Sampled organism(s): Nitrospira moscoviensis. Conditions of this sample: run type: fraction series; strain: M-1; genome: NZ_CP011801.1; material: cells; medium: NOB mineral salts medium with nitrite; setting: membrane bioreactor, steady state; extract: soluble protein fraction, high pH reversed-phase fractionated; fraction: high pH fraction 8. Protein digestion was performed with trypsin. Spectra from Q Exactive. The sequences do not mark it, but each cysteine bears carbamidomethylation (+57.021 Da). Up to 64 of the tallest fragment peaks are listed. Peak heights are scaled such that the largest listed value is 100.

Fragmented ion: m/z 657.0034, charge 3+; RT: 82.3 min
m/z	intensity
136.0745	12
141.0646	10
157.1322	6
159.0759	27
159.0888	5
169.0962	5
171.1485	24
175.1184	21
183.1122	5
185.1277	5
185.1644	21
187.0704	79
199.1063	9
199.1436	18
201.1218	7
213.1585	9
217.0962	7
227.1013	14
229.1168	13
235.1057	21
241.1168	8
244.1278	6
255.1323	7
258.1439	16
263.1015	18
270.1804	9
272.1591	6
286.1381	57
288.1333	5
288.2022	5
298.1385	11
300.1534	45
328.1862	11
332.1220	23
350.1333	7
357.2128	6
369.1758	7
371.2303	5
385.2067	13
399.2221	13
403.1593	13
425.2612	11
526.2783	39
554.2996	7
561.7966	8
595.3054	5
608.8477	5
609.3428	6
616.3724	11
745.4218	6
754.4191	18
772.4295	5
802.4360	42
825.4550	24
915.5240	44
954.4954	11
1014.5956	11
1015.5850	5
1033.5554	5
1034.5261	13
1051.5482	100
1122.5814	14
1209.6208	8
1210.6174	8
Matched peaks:
159.0759 → a2
169.0962 → int(AP)
171.1485 → int(VV-CO)
175.1184 → y1
183.1122 → int(SL-H2O)
185.1644 → int(VI-CO)
187.0704 → b2
199.1063 → int(PE-CO)
199.1436 → int(VV)
201.1218 → int(SL)
213.1585 → int(VI)
217.0962 → int(FS-H2O)
227.1013 → int(PE)
229.1168 → int(EV)
235.1057 → int(FS)
258.1439 → a3
263.1015 → int(DF)
272.1591 → int(ASL)
286.1381 → b3
288.2022 → y2
298.1385 → int(APE)
328.1862 → int(EVV)
332.1220 → int(DFS-H2O)
350.1333 → int(DFS)
357.2128 → a4
369.1758 → int(APEA)
385.2067 → b4
425.2612 → y3
526.2783 → y9++
554.2996 → y4
561.7966 → y10++
595.3054 → b6-H2O
754.4191 → y6
825.4550 → y7
954.4954 → y8
1034.5261 → y9-NH3
1051.5482 → y9
1122.5814 → y10
1209.6208 → y11
1210.6174 → y11 isotope
Hits:
1. GEVVIDFSAPEASLEHLR, 0.99
Theoretical neutral mass: 1967.9953 Da | Error: -3.5 ppm | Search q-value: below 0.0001 | Source protein: 4-hydroxy-tetrahydrodipicolinate reductase (dapB, A0A0K2G7A9) | Taxon: Nitrospira moscoviensis | Measured neutral mass: 1967.988 Da | Residues the ladder does not order: G1-E2, I5-F7, S13-L14